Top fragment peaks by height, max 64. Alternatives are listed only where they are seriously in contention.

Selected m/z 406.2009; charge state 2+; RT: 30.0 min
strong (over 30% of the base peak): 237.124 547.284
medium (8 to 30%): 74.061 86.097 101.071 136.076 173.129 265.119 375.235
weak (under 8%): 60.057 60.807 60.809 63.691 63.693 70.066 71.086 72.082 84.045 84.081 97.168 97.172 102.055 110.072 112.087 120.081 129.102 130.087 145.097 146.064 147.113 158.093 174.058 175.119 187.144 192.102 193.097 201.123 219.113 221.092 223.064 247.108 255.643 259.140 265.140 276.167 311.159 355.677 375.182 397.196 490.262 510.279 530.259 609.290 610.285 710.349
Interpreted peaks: 175.119 -> y1 +R, 276.167 -> y2 +T, 375.235 -> y3 +V, 490.262 -> y4 +D, 547.284 -> y5 +G, 710.349 -> y6 +Y, 355.677 -> y6^2, 265.119 -> b2 +TY, 158.093 -> y1-NH3, 259.140 -> y2-NH3, 530.259 -> y5-NH3, 265.140 -> y5-H2O^2, 247.108 -> b2-H2O, 74.061 -> a1, 237.124 -> a2, 397.196 -> parent-H2O^2, 173.129 -> internal VT-CO, 193.097 -> internal YG-CO, 201.123 -> internal VT, 221.092 -> internal YG, 72.082 -> immonium V, 112.087 -> immonium R-NH3, 136.076 -> immonium Y
Putative peptide: TYGDVTR (prob. 99%)
Formula: C34H54N10O13
Calculated mass: 810.3872 Da
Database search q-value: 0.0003
Neutral mass: 810.387 Da

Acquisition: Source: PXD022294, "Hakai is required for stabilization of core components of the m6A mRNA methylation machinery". The material is from Drosophila melanogaster. Recorded for this sample: strain: S2R+; material: cells; genotype: control knockdown (lacZ dsRNA). enzyme=trypsin. Mass spectrometer: Q Exactive Plus. Fragmentation method: HCD.